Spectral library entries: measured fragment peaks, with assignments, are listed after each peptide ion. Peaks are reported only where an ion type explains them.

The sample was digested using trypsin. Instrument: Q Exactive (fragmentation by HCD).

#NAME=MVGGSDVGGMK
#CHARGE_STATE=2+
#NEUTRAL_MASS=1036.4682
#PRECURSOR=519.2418
72.081/46 imm. V
84.080/4 imm. K-NH3
104.053/44 imm. M
129.102/11 y1-H2O
130.086/3 y1-NH3
147.113/9 y1
203.121/100 a2
214.118/2 internal-VGG
231.116/11 b2
272.125/7 internal-DVG
278.154/3 y2
288.140/5 b3
335.174/6 y3
392.196/15 y4
491.264/10 y5
693.320/2 y7
750.343/3 y8
807.365/49 y9
906.435/7 y10
END
Posterior probability: 99%

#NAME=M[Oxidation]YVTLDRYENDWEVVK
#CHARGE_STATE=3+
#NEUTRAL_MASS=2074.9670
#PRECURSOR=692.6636
147.113/40 y1
159.092/29 imm. W
173.130/6 y3(2+)
228.172/6 y2-H2O
246.182/46 y2
247.108/16 b2-CH4SO
283.112/100 a2
311.107/41 b2
345.252/21 y3
346.177/29 b3-CH4SO
410.175/37 b3
415.199/6 internal-WEV
474.296/7 y4
486.271/4 internal-TLDR
660.373/25 y5
669.327/10 y10(2+)
671.337/16 p-CH4SO(3+)
671.666/25 p-CH4SO(3+)+i
726.848/11 y11(2+)
783.385/19 y12(2+)
825.407/5 y13-NH3(2+)
833.910/74 y13(2+)
834.408/84 y13(2+)+i
883.445/49 y14(2+)
889.447/10 y7
964.974/10 y15(2+)
965.475/13 y15(2+)+i
END
Posterior probability: 99%

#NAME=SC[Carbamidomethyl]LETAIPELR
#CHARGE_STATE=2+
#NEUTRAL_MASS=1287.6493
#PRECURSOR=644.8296
102.055/7 imm. E
133.043/11 imm. C(cam)
175.119/17 y1
183.149/6 internal-IP-CO
185.128/4 internal-AI
211.144/7 internal-IP
215.139/24 internal-LE-CO
220.075/19 a2
225.123/11 internal-LE-H2O
227.103/5 internal-PE
243.134/21 internal-LE
246.126/9 internal-C[Carbamidomethyl]L-CO
248.070/97 b2
268.166/6 internal-TAI-H2O
274.122/8 internal-C[Carbamidomethyl]L
286.176/7 internal-TAI
288.203/37 y2
326.171/6 internal-LET-H2O
344.182/7 internal-LET
361.154/21 b3
403.164/5 internal-C[Carbamidomethyl]LE
490.196/7 b4
497.273/19 y4-NH3
514.298/100 y4
627.383/35 y5
662.283/5 b6
698.419/39 y6
799.467/80 y7
910.499/12 y8-H2O
928.509/69 y8
1023.585/7 y9-H2O
1041.594/58 y9
END
Posterior probability: 99%

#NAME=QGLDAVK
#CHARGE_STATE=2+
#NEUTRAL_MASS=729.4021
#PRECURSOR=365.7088
72.081/34 imm. V
84.044/21 imm. Q-NH3
84.081/21 imm. K-NH3
86.096/100 imm. L/I
101.071/12 a1
101.107/2 imm. K
129.102/30 y1-H2O
130.086/43 y1-NH3
143.118/12 internal-GL-CO
147.113/80 y1
158.093/1 a2
159.077/1 internal-DA-CO
168.076/7 b2-H2O
169.061/10 b2-NH3
171.113/7 internal-GL
186.088/3 b2
187.071/5 internal-DA
201.124/2 internal-LD-CO
228.171/3 y2-H2O
229.118/5 internal-LD
246.181/20 y2
273.168/3 y5(2+)
281.160/4 b3-H2O
282.144/8 b3-NH3
286.139/4 internal-GLD
299.171/2 b3
300.154/5 internal-LDA
301.681/1 y6(2+)
317.218/32 y3
356.703/48 p-H2O(2+)
396.188/20 b4-H2O
397.170/23 b4-NH3
414.236/5 y4-H2O
432.245/33 y4
467.225/28 b5-H2O
527.321/1 y5-H2O
545.329/6 y5
566.291/9 b6-H2O
602.347/5 y6
END
Posterior probability: 99%

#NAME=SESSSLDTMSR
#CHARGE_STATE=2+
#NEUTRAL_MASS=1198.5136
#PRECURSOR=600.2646
84.044/4 imm. E-H2O
86.096/5 imm. L/I
102.055/9 imm. E
147.076/5 internal-SS-CO
157.061/6 internal-SS-H2O
158.092/2 y1-NH3
173.128/4 internal-SL-CO
175.071/9 internal-SS
175.119/10 y1
189.087/100 a2
199.071/5 b2-H2O
201.124/5 internal-SL
217.082/93 b2
245.124/3 y2-NH3
262.151/5 y2
286.103/11 b3-H2O
304.114/14 b3
373.135/6 b4-H2O
393.191/8 y3
396.188/4 y7-H2O(2+)
494.240/44 y4
573.249/3 b6-H2O
591.257/5 b6
609.266/51 y5
722.351/29 y6
791.369/3 y7-H2O
809.381/42 y7
896.417/30 y8
965.436/6 y9-H2O
983.445/71 y9
END
Posterior probability: 99%